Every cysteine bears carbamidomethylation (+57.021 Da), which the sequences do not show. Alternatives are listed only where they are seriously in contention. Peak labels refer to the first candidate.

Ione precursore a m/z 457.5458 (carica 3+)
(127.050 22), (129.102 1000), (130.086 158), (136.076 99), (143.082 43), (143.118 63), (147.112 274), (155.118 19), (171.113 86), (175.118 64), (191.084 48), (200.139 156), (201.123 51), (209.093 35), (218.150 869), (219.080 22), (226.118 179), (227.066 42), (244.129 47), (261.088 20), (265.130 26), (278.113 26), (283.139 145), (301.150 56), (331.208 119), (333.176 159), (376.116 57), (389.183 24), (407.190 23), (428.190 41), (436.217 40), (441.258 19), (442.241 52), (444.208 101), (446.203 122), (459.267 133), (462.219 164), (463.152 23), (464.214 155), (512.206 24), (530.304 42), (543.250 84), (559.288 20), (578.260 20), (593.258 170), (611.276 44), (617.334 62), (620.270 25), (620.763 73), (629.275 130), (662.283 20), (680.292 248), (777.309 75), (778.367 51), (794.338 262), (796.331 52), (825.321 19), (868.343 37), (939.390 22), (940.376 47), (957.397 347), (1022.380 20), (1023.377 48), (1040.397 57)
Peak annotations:
- y1-H2O, 129.10
- y1-NH3, 130.09
- Imm-Y, 136.08
- a2, 143.12
- y1, 147.11
- b2, 171.11
- internal-SM-CO, 191.08
- y2-H2O, 200.14
- y2-NH3, 201.12
- y2, 218.15
- internal-SM, 219.08
- internal-DK, 244.13
- internal-ME, 261.09
- internal-YN, 278.11
- internal-GDK, 301.15
- y3, 333.18
- internal-MED, 376.12
- internal-DKY, 407.19
- y4-H2O, 444.21
- b8-H2O²⁺, 446.20
- y4, 462.22
- internal-SMED, 463.15
- internal-GDKY, 464.21
- y9²⁺, 543.25
- b5-H2O, 559.29
- y5, 593.26
- y11-H2O²⁺, 620.27
- y11-NH3²⁺, 620.76
- y11²⁺, 629.28
- y6-H2O, 662.28
- y6, 680.29
- y7-NH3, 777.31
- b7, 778.37
- y7, 794.34
- y8-H2O, 939.39
- y8-NH3, 940.38
- y8, 957.40
Interpretation: LGDKYNSMEDAK
P(correct): 0.99
Other candidates: -
Modified residues: none; Molecular formula: C57H91N15O22S; Calculated monoisotopic mass: 1369.6184 Da; Precursor mass error: -2.0 ppm; Matched intensity: 79%; Protein: Thioredoxin domain-containing protein 5 (TXNDC5, Q8NBS9); Residues: 102-113; Organism: Homo sapiens; Measured neutral mass: 1369.616 Da

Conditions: Taxon: Homo sapiens. Fragmentation used: HCD.